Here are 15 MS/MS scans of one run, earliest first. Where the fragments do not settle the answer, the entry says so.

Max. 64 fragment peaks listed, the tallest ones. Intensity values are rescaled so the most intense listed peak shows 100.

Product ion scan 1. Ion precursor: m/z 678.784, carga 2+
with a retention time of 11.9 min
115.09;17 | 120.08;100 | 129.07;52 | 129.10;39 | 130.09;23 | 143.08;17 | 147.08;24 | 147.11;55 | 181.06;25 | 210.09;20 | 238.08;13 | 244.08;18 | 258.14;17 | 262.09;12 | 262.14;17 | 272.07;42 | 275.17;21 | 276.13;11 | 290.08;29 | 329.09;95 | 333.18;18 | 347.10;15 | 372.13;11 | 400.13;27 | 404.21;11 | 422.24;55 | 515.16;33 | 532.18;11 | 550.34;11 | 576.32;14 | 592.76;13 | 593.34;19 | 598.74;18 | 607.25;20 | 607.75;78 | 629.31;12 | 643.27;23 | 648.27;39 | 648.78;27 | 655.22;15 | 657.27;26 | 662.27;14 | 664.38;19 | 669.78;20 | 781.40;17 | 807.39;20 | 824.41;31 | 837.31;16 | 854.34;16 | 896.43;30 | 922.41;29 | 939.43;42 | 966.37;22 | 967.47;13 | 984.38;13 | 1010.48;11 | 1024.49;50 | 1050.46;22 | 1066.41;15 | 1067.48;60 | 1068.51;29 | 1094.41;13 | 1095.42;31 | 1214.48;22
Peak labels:
y1+ +K 147.11
y2+ +Q 275.17
y3+ +F 422.24
y4+ +K[Carbamyl] 593.34
y5+ +A 664.38
y6+ +C[Carbamidomethyl] 824.41
y7+ +D 939.43
y8+ +A 1010.48
y9+ +G 1067.48
b2+ +EC[Carbamidomethyl] 290.08
b3+ +G 347.10
y1-H2O+ 129.10
y1-NH3+ 130.09
y2-NH3+ 258.14
y4-NH3+ 576.32
y6-NH3+ 807.39
y7-NH3+ 922.41
y9-NH3+ 1050.46
b2-H2O+ 272.07
b3-H2O+ 329.09
b4-H2O+ 400.13
b5-H2O+ 515.16
a2+ 262.09
p-H2O++ 669.78
int. GA 129.07
int. FQ 276.13
imm(F) 120.08
Call: EC[Carbamidomethyl]GADC[Carbamidomethyl]AK[Carbamyl]FQK
Match confidence: probable, 90%
Could also be: none
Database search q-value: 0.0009
Protein match: N-acetylneuraminate-9-phosphate synthase (NANS, Q9NR45)
Organism: Homo sapiens
Measured neutral mass: 1355.553 Da
Order not fixed by the main ion series: E1-C2

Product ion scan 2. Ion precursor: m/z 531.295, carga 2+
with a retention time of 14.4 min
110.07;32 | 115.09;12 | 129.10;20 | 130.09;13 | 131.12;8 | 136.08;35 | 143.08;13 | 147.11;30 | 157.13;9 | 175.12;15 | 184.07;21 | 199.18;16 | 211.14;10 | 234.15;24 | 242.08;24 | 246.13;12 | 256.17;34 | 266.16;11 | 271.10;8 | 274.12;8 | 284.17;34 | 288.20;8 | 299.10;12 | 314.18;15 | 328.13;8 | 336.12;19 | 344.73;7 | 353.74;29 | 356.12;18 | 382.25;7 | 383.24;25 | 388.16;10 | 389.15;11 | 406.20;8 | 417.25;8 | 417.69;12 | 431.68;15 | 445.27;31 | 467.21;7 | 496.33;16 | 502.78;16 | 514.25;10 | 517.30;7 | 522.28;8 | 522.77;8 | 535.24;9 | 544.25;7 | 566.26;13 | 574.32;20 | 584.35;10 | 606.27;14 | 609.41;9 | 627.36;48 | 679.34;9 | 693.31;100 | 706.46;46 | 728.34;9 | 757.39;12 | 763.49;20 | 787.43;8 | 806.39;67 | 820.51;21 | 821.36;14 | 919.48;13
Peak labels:
y1+ +K 147.11
y2+ +H 284.17
y3+ +V 383.24
y4+ +I 496.33
y5+ +L 609.41
y6+ +P 706.46
y6++ 353.74
y7+ +G 763.49
y7++ 382.25
y8+ +G 820.51
y9++ +S[Dehydrated] 445.27
y10++ +D 502.78
b3+ +GDS[Dehydrated] 242.08
b4+ +G 299.10
b5+ +G 356.12
b7+ +PL 566.26
b8+ +I 679.34
y1-H2O+ 129.10
y1-NH3+ 130.09
y2-H2O+ 266.16
a4+ 271.10
a5+ 328.13
p-H2O++ 522.28
int. S[Dehydrated]GG 184.07
imm(H) 110.07
Call: GDS[Dehydrated]GGPLIVHK
Match confidence: probable, 85%
Could also be: GD[Dehydrated]SGGPLIVHK - unlikely, 5%
Protein match: Complement factor B (CFB, P00751)
Organism: Homo sapiens
Measured neutral mass: 1060.575 Da
Order not fixed by the main ion series: none

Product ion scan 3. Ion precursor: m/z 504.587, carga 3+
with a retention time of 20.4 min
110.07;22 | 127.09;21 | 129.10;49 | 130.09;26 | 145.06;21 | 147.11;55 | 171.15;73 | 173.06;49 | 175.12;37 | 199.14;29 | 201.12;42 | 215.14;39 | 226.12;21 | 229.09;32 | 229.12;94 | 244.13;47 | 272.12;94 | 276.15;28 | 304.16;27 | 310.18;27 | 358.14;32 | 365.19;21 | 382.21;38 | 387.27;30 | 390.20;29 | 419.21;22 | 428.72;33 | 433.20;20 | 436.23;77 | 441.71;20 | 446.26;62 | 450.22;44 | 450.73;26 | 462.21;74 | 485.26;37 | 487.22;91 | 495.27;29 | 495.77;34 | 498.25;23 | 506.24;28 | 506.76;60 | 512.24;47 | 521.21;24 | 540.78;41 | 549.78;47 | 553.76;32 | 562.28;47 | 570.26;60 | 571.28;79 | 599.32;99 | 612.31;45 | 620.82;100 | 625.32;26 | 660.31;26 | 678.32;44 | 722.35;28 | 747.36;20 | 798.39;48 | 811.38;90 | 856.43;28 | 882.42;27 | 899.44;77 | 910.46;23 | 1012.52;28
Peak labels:
y1+ +R 175.12
y2+ +E 304.16
y3+ +E 433.20
y4+ +H 570.26
y6+ +GK[Carbamyl] 798.39
y7+ +T 899.44
y7++ 450.22
y8+ +I 1012.52
y8++ 506.76
y9++ +E 571.28
y10++ +V 620.82
b2+ +DG 173.06
b3+ +V 272.12
y7-NH3+ 882.42
y7-NH3++ 441.71
y8-NH3++ 498.25
y9-H2O++ 562.28
y10-NH3++ 612.31
b12-H2O++ 660.31
a2+ 145.06
a3+ 244.13
imm(H) 110.07
Call: DGVVEITGK[Carbamyl]HEER
Match confidence: probable, 85%
Could also be: none of these - unlikely, 15%
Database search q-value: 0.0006
Protein match: Heat shock protein beta-1 (HSPB1, P04792)
Organism: Homo sapiens
Measured neutral mass: 1510.739 Da
Order not fixed by the main ion series: D1-G2, G8-K9

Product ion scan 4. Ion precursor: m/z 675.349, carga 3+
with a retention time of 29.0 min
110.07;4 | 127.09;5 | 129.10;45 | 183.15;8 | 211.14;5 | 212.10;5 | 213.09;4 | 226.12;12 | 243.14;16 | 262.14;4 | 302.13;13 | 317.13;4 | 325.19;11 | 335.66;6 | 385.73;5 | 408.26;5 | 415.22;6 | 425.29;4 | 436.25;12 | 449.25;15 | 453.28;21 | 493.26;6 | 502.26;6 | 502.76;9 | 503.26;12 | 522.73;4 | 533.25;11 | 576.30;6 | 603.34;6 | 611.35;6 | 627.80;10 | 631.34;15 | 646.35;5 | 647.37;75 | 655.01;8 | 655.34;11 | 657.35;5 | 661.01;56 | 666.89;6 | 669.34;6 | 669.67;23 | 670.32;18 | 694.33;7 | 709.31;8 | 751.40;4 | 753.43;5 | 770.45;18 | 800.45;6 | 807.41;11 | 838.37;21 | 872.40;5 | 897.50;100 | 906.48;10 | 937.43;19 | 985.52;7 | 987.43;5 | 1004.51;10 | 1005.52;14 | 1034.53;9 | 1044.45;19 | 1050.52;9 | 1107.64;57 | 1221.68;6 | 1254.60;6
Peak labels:
y4+ 533.25
y5++ +H 335.66
y7+ +TT 872.40
y8+ +D 987.43
y9+ +G 1044.45
y9++ 522.73
y11++ +PL 627.80
b6+ 770.45
b6++ 385.73
b6-NH3+ 753.43
p-H2O+++ 669.34
p-NH3+++ 669.67
imm(H) 110.07
Call: RVELK[Carbamyl]TPLGDTTHTC[Carbamidomethyl]PR
Match confidence: unlikely, 25%
Could also be: [Carbamyl]-RVELKTPLGDTTHTC[Carbamidomethyl]PR - unlikely, 5%; none of these - likely, 70%
Measured neutral mass: 2023.025 Da

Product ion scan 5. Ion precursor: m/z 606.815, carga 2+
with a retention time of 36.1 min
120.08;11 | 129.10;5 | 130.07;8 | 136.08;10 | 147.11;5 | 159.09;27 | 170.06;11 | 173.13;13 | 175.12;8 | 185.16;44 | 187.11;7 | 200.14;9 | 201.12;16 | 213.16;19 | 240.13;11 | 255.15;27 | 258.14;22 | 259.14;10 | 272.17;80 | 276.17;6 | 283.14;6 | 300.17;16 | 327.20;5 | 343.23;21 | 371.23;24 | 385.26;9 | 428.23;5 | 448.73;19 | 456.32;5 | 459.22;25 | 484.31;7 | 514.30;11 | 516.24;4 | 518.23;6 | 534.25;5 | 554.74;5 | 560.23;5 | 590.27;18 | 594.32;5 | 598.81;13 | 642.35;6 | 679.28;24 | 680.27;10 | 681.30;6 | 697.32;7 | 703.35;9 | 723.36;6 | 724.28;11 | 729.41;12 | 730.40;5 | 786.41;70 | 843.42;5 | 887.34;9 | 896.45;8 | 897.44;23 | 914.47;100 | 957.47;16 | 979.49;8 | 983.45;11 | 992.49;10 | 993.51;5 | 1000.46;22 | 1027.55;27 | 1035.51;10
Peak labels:
y1+ +K 147.11
y4+ +EFK[Carbamyl] 594.32
y5+ +E 723.36
y7+ +NY 1000.46
b2+ +VI 213.16
b3+ +N 327.20
y1-H2O+ 129.10
y7-NH3+ 983.45
a2+ 185.16
imm(F) 120.08
imm(Y) 136.08
Call: VINYEEFK[Carbamyl]K
Match confidence: possible, 40%
Could also be: none of these - possible, 60%
Measured neutral mass: 1211.615 Da

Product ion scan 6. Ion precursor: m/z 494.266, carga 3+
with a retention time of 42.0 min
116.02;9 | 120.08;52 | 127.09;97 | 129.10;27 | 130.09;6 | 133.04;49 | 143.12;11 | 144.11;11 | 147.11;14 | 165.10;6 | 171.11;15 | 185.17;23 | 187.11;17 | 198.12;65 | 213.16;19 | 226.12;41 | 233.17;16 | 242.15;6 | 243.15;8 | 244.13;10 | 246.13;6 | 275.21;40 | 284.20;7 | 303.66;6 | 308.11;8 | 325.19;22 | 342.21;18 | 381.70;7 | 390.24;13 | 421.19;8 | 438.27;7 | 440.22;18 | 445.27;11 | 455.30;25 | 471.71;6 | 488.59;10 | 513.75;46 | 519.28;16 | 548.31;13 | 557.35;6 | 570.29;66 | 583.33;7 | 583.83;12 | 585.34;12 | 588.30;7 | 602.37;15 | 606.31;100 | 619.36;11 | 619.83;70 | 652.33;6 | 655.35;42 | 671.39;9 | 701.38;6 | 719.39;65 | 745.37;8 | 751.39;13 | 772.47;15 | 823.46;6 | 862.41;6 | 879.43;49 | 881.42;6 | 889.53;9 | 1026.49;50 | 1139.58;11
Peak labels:
y1+ +K 147.11
y2+ +K 275.21
y3+ +D 390.24
y4+ +E 519.28
y5+ +S 606.31
y5++ 303.66
y6+ +L 719.39
y7+ +C[Carbamidomethyl] 879.43
y7++ 440.22
y8+ +F 1026.49
y8++ 513.75
y9+ +L 1139.58
y9++ 570.29
y10++ +V 619.83
y11++ +A 655.35
b2+ +[Carbamyl]-KA 243.15
b3+ +V 342.21
b4+ +L 455.30
b5+ +F 602.37
b6++ +C[Carbamidomethyl] 381.70
y1-H2O+ 129.10
y1-NH3+ 130.09
y3-NH3++ 187.11
y5-H2O+ 588.30
y6-H2O+ 701.38
y7-NH3+ 862.41
b2-NH3+ 226.12
b3-NH3+ 325.19
b4-NH3+ 438.27
b5-NH3+ 585.34
b6-NH3+ 745.37
a1+ 144.11
p-NH3+++ 488.59
int. AV-CO 143.12
int. AV 171.11
int. VL-CO 185.17
int. VL 213.16
int. DK 244.13
int. AVL 284.20
int. FC[Carbamidomethyl] 308.11
int. LFC[Carbamidomethyl] 421.19
imm(F) 120.08
imm(C(cam)) 133.04
Call: [Carbamyl]-KAVLFC[Carbamidomethyl]LSEDKK
Match confidence: probable, 90%
Could also be: none
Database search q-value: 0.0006
Protein match: Cofilin-1 (CFL1, P23528)
Organism: Homo sapiens
Measured neutral mass: 1479.776 Da
Order not fixed by the main ion series: none

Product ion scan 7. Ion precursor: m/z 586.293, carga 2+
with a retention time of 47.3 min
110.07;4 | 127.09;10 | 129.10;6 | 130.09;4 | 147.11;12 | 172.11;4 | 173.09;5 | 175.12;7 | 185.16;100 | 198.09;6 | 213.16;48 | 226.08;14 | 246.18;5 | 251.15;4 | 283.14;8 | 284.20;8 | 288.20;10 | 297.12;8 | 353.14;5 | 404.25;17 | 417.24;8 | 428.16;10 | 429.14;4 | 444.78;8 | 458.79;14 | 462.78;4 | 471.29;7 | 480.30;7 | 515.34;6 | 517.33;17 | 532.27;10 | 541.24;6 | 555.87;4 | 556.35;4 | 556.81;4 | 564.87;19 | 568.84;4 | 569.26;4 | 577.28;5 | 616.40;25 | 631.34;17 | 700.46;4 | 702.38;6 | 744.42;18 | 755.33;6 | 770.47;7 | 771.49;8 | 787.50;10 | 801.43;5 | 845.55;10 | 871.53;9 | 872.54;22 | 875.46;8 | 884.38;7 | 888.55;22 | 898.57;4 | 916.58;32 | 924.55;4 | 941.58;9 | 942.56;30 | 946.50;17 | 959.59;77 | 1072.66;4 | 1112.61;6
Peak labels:
y1+ +R 175.12
y2+ +L 288.20
y3+ +E 417.24
y4+ +D 532.27
y5+ +V 631.34
y6+ +L 744.42
y7+ +M 875.46
y8+ +A 946.50
b2+ +QD[Dehydrated] 226.08
b3+ +A 297.12
b4+ +M 428.16
b5+ +L 541.24
b7+ +VD 755.33
b8+ +E 884.38
a2+ 198.09
Call: QD[Dehydrated]AMLVDELR
Match confidence: probable, 90%
Could also be: none
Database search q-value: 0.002
Protein match: Eosinophil peroxidase (EPX, P11678)
Organism: Homo sapiens
Measured neutral mass: 1170.571 Da
Order not fixed by the main ion series: Q1-D2

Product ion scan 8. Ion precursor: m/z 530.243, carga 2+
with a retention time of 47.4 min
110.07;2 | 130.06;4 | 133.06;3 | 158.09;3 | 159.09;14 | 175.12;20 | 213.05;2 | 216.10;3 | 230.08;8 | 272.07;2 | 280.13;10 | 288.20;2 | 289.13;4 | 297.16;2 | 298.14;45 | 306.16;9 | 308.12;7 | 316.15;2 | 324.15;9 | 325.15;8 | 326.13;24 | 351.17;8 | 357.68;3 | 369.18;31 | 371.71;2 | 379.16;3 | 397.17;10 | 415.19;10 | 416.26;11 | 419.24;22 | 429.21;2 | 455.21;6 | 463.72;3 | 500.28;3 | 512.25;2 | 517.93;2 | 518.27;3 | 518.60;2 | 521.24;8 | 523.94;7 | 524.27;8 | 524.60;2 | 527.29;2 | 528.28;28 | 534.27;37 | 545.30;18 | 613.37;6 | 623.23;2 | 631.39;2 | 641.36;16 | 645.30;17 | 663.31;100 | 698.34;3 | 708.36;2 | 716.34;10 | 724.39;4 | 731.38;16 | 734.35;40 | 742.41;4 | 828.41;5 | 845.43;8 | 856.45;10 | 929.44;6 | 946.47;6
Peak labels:
y1+ +R 175.12
y2+ +M 306.16
y3+ +I 419.24
y4+ +D 534.27
y5+ +E 663.31
y6+ +A 734.35
b2+ +DN[Ammonia-loss] 213.05
b3+ +L 326.13
b4+ +A 397.17
y1-NH3+ 158.09
y2-NH3+ 289.13
y5-H2O+ 645.30
y6-H2O+ 716.34
y8-H2O++ 463.72
b3-H2O+ 308.12
b4-H2O+ 379.16
b6-H2O+ 623.23
a3+ 298.14
a4+ 369.18
p-H2O++ 521.24
Call: DN[Ammonia-loss]LAEDIMR
Match confidence: possible, 40%
Could also be: none of these - possible, 60%
Measured neutral mass: 1058.471 Da

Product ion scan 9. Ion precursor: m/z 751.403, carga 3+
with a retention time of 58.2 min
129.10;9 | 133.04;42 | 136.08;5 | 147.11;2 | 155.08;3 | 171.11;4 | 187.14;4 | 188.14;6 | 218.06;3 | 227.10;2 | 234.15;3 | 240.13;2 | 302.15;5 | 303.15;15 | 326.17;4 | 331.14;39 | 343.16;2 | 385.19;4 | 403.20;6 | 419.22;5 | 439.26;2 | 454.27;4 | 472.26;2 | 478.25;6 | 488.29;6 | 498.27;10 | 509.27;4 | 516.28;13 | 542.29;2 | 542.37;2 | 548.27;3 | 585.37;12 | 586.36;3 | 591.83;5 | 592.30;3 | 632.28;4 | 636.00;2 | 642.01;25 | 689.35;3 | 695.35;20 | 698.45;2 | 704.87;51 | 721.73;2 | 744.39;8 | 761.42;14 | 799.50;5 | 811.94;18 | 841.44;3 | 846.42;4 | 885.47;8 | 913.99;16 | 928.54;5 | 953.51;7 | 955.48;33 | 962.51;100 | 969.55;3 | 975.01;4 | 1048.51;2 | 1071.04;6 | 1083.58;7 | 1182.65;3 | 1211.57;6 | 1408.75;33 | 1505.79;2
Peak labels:
y1+ +K 147.11
y5+ 585.37
y6+ +L 698.45
y7+ +T 799.50
y8+ +E 928.54
b3+ +LDN 343.16
b10+ 1048.51
b11+ +Y 1211.57
y1-H2O+ 129.10
imm(Y) 136.08
Call: LDNVPHTPSSYIETLPK[Carbamyl]AVK
Match confidence: unlikely, 25%
Could also be: LDNVPHTPSSYIETLPKAVK[Carbamyl] - unlikely, 10%; none of these - likely, 65%
Measured neutral mass: 2251.187 Da

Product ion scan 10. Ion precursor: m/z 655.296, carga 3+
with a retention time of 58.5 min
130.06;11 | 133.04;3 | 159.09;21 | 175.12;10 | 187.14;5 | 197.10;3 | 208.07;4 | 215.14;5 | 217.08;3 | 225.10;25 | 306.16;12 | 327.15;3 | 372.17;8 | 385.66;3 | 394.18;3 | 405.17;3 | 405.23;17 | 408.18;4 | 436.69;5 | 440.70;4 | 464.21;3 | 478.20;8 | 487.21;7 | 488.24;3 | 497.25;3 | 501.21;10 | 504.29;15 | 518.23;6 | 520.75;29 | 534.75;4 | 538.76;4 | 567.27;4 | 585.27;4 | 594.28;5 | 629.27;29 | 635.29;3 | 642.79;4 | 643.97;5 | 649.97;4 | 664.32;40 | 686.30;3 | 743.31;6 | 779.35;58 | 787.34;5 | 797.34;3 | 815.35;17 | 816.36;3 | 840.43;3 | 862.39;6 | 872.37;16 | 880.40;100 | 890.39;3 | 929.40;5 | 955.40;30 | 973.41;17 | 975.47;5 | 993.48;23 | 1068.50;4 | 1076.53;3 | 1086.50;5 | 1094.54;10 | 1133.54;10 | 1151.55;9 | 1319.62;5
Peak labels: none made
Call: unassigned
Measured neutral mass: 1962.866 Da

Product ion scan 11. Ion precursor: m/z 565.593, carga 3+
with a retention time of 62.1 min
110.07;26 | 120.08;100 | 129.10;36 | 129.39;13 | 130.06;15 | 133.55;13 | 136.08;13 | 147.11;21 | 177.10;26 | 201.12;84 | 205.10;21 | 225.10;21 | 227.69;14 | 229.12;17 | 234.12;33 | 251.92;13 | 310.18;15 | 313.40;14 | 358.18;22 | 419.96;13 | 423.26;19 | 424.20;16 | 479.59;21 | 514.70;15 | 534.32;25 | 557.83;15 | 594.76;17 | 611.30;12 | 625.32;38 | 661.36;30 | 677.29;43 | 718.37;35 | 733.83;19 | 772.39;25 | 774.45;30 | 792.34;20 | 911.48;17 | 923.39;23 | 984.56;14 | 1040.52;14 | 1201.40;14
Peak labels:
y1+ +K 147.11
y2+ +Y 310.18
y3+ +I 423.26
y5+ +SD 625.32
y6+ +F 772.39
y11++ 677.29
y12++ +I 733.83
b2+ +DL 229.12
b7+ 792.34
b8+ +M 923.39
y1-H2O+ 129.10
a2+ 201.12
int. SH 225.10
imm(H) 110.07
imm(F) 120.08
imm(Y) 136.08
Call: DLISHD[Dehydrated]EMFSDIYK
Match confidence: possible, 40%
Could also be: DLIS[Dehydrated]HDEMFSDIYK - unlikely, 25%; DLISHDE[Dehydrated]MFSDIYK - unlikely, 20%
Protein match: Translationally-controlled tumor protein (TPT1, P13693)
Organism: Homo sapiens
Measured neutral mass: 1693.757 Da

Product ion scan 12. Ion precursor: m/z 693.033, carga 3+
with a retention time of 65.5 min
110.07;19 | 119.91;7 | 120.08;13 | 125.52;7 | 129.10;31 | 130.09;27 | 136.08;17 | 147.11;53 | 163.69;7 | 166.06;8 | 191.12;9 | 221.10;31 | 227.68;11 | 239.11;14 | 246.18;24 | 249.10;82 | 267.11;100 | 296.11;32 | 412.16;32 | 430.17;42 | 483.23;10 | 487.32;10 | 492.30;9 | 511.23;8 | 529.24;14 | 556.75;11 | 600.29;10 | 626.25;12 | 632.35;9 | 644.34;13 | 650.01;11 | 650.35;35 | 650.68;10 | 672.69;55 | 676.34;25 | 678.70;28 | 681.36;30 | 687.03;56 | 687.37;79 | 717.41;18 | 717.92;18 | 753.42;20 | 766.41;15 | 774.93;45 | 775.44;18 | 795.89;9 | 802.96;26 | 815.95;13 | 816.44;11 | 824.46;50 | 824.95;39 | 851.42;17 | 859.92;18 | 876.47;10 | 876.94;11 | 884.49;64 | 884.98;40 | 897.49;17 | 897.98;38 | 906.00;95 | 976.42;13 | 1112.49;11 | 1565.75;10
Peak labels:
y1+ +K 147.11
y2+ +V 246.18
y5+ +AGL 487.32
y12++ 717.41
y13++ +D 774.93
y14++ +V 824.46
y15++ +Y 906.00
y16+++ +H 650.01
b2+ +EH 267.11
b3+ +Y 430.17
b4+ +V 529.24
b9++ 600.29
b12++ +PFF 795.89
b14++ +AG 859.92
y1-H2O+ 129.10
y1-NH3+ 130.09
y13-NH3++ 766.41
y14-NH3++ 815.95
y15-NH3++ 897.49
b2-H2O+ 249.10
b3-H2O+ 412.16
b4-H2O+ 511.23
b5-H2O+ 626.25
b14-NH3++ 851.42
a2+ 239.11
p-H2O+++ 687.03
p-NH3+++ 687.37
imm(H) 110.07
imm(F) 120.08
imm(Y) 136.08
y12++ iso1 717.92
Call: EHYVDLK[Carbamyl]DRPFFAGLVK
Match confidence: probable, 85%
Could also be: none of these - unlikely, 15%
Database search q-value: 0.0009
Measured neutral mass: 2076.077 Da
Order not fixed by the main ion series: L6-R9, P10-F12, A13-G14

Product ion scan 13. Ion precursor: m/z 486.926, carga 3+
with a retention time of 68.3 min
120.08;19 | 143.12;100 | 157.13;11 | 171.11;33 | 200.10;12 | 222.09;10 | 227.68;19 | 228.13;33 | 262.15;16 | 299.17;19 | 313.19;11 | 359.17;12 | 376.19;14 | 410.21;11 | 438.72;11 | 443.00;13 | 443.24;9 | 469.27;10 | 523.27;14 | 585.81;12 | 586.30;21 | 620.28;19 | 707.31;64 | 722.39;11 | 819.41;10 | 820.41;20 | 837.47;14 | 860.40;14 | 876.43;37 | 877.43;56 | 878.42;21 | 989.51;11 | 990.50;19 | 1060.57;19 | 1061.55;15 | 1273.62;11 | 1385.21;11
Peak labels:
y2+ +SR 262.15
y3+ +N 376.19
y4+ +F 523.27
y5+ +N[Ammonia-loss] 620.28
y6+ +S 707.31
y7+ +L 820.41
y8+ +G 877.43
y9+ +L 990.50
y10+ +A 1061.55
b2+ +GL 171.11
b5+ +VQA 469.27
y3-NH3+ 359.17
y8-NH3+ 860.40
y11-H2O++ 586.30
a2+ 143.12
int. QA 200.10
int. VQ 228.13
int. VQA 299.17
int. QAL 313.19
imm(F) 120.08
Call: GLVQALGLSN[Ammonia-loss]FNSR
Match confidence: likely, 75%
Could also be: none of these - unlikely, 25%
Measured neutral mass: 1457.756 Da

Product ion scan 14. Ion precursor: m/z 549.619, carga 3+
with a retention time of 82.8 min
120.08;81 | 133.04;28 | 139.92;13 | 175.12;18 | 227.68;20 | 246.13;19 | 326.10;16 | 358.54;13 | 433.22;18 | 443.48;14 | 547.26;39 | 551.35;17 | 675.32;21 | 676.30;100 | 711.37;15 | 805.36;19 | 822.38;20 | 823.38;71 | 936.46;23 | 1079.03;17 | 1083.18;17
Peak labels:
y1+ +R 175.12
y3+ +Q[Ammonia-loss]F 433.22
y4+ +N 547.26
y5+ +E 676.30
y6+ +F 823.38
y7+ +L 936.46
b6+ 551.35
b7+ +C[Carbamidomethyl] 711.37
y6-H2O+ 805.36
imm(F) 120.08
imm(C(cam)) 133.04
Call: VGPLLAC[Carbamidomethyl]LFENQ[Ammonia-loss]FR
Match confidence: possible, 40%
Could also be: VGPLLAC[Carbamidomethyl]LFEN[Ammonia-loss]QFR - unlikely, 30%; none of these - unlikely, 30%
Measured neutral mass: 1645.835 Da

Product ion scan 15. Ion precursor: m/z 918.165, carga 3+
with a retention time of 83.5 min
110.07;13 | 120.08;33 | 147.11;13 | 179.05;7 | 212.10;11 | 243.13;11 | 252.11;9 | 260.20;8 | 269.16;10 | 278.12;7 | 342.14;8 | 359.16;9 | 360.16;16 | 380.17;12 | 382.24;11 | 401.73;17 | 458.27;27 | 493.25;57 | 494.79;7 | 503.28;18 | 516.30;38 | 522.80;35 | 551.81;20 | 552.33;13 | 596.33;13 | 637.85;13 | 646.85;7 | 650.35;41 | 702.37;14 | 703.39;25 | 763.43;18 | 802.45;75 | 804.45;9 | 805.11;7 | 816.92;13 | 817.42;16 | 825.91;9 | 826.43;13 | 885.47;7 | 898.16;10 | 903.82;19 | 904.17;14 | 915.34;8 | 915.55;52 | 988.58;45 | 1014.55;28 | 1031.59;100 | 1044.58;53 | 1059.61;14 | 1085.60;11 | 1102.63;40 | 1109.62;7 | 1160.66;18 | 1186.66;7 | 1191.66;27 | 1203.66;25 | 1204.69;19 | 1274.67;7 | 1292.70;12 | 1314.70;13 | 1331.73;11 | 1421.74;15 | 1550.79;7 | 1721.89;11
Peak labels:
y1+ +K 147.11
y2+ +I 260.20
y5+ +GGE 503.28
y6+ +F 650.35
y7+ +I 763.43
y9+ +PK[Carbamyl] 1031.59
y9++ 516.30
y10+ +A 1102.63
y10++ 551.81
y11+ +T 1203.66
y12+ +Q 1331.73
b2+ +HN 252.11
b3+ +Q 380.17
b4+ +L 493.25
b6+ +PL 703.39
b7+ +V 802.45
b7++ 401.73
b8+ +I 915.55
b8++ 458.27
b9+ +E 1044.58
b9++ 522.80
b10+ +F 1191.66
b10++ 596.33
b11+ +T 1292.70
b11++ 646.85
b12+ +E 1421.74
b14++ +QT 825.91
b15+ +A 1721.89
y9-NH3+ 1014.55
y10-NH3+ 1085.60
y11-NH3+ 1186.66
y12-NH3+ 1314.70
b11-H2O++ 637.85
b12-H2O++ 702.37
b14-H2O++ 816.92
b14-NH3++ 817.42
int. IE 243.13
int. PK[Carbamyl] 269.16
int. TEQ 359.16
int. PK[Carbamyl]I 382.24
imm(H) 110.07
imm(F) 120.08
Call: HNQLPLVIEFTEQTAPK[Carbamyl]IFGGEIK
Match confidence: probable, 90%
Could also be: none
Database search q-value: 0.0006
Protein match: Protein disulfide-isomerase (P4HB, P07237)
Organism: Homo sapiens
Measured neutral mass: 2751.473 Da
Order not fixed by the main ion series: H1-N2, P5-L6, P16-K17, G20-E22

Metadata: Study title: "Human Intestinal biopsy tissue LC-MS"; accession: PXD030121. Organism: Homo sapiens. The sample: material: colon biopsy tissue; clinical group: severe ulcerative colitis; treatment: none (no infliximab history). Protease for the digest: trypsin. Acquisition: HCD on Orbitrap Exploris 480.